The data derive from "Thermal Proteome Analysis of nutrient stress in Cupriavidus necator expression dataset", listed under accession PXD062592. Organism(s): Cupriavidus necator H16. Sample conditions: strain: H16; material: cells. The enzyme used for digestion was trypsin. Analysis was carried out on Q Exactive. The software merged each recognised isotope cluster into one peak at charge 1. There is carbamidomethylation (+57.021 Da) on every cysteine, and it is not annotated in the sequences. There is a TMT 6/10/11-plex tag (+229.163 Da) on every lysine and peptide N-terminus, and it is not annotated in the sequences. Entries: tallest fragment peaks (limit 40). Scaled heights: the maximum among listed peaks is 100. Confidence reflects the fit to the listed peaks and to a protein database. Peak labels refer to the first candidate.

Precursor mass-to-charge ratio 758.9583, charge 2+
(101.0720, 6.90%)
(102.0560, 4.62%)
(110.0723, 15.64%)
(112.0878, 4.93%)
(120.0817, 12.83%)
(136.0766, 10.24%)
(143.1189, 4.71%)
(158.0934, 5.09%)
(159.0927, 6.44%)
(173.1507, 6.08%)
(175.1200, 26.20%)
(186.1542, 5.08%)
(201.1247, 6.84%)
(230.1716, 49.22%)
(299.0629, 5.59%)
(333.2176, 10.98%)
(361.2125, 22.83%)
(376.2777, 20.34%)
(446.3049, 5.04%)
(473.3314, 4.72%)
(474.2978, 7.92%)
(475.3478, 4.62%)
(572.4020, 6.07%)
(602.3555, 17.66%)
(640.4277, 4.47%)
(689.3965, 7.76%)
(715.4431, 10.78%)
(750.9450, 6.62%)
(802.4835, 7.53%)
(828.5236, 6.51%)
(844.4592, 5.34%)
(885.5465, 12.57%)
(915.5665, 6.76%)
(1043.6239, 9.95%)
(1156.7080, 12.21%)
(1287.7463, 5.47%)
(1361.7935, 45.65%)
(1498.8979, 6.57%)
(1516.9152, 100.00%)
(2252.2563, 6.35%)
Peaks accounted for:
175.1200 → y1
689.3965 → y7
802.4835 → y8
915.5665 → y9
1043.6239 → y10
1156.7080 → y11
361.2125 → b1
474.2978 → b2
602.3555 → b3
715.4431 → b4
828.5236 → b5
885.5465 → b6
158.0934 → y1-NH3
333.2176 → a1
446.3049 → a2
1516.9152 → p
101.0720 → Q immonium
112.0878 → R-NH3 immonium
230.1716 → intact tag
Top hit: MIQILGISGSLR
Reliability: very strong
Modified residues: only the fixed ones
Calculated monoisotopic mass: 1515.9010 Da
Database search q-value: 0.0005
From protein: NAD(P)H-dependent oxidoreductase (H16_A1676, Q0KB16)
Location: 1-12
Species: Cupriavidus necator
Neutral mass: 1515.902 Da